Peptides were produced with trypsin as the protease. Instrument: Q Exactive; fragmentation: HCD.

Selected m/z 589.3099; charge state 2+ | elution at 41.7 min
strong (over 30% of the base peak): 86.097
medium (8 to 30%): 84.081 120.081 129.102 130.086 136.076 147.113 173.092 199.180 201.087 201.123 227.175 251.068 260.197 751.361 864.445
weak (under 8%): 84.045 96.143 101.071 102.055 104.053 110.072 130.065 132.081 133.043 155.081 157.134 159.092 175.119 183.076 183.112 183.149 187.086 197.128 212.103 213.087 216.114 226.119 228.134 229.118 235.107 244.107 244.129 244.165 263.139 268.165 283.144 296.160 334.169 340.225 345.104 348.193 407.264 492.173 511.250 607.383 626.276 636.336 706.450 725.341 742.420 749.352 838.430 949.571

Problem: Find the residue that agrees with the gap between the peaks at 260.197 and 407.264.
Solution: The separation is 147.067, consistent with phenylalanine (F) at residue mass 147.068.

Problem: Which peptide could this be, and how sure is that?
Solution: {"EAILDNDFLK": "very strong"}

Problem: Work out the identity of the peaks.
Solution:
* 84.045 = imm E-H2O
* 84.081 = imm K-NH3
* 86.097 = imm L/I
* 102.055 = a_1
* 120.081 = imm F
* 129.102 = y_1-H2O
* 130.086 = y_1-NH3
* 147.113 = y_1
* 173.092 = a_2
* 183.076 = b_2-H2O
* 199.180 = internal-IL-CO
* 201.087 = b_2
* 201.123 = internal-LD-CO
* 227.175 = internal-IL
* 229.118 = internal-LD
* 260.197 = y_2
* 296.160 = b_3-H2O
* 345.104 = internal-DND
* 407.264 = y_3
* 492.173 = internal-DNDF
* 636.336 = y_5
* 751.361 = y_6
* 864.445 = y_7